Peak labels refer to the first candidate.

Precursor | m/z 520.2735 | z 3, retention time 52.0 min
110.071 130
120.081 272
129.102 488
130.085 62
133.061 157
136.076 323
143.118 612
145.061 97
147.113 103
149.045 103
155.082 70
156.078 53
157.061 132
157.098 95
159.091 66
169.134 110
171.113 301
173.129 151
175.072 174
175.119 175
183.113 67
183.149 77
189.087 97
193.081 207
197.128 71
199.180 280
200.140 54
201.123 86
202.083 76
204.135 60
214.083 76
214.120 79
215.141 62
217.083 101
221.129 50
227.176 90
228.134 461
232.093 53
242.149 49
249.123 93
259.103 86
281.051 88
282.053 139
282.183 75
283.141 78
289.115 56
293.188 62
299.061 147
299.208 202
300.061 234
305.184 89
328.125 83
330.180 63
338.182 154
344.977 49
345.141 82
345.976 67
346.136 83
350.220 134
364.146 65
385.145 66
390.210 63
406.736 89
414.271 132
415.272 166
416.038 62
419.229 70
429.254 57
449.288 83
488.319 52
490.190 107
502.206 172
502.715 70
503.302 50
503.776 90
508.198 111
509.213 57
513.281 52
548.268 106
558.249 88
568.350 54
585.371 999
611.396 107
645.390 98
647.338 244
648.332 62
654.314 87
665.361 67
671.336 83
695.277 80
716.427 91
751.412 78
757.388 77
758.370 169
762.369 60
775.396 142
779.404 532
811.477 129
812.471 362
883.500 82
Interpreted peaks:
y1: 147.113
y2: 204.135
y3: 305.184
y4: 419.229
y5: 548.268
y6: 647.338
y7: 775.396
b2: 214.120
b5: 558.249
b6: 671.336
y1-H2O: 129.102
y1-NH3: 130.085
y7-H2O: 757.388
y7-NH3: 758.370
b6-NH3: 654.314
Suggested sequence: VNTENLLQVENTGK
How sure: 90%
Error: -0.8 ppm
Matched intensity: 15%
Bond coverage: 10 of 13
Taxon: Homo sapiens

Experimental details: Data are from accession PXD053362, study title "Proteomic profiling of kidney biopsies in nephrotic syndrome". This one is from Homo sapiens. The sample: material: laser-microdissected kidney biopsy tissue (FFPE); clinical group: idiopathic nephrotic syndrome. For digestion, trypsin was used. Recorded with HCD fragmentation (instrument: Orbitrap Exploris 480).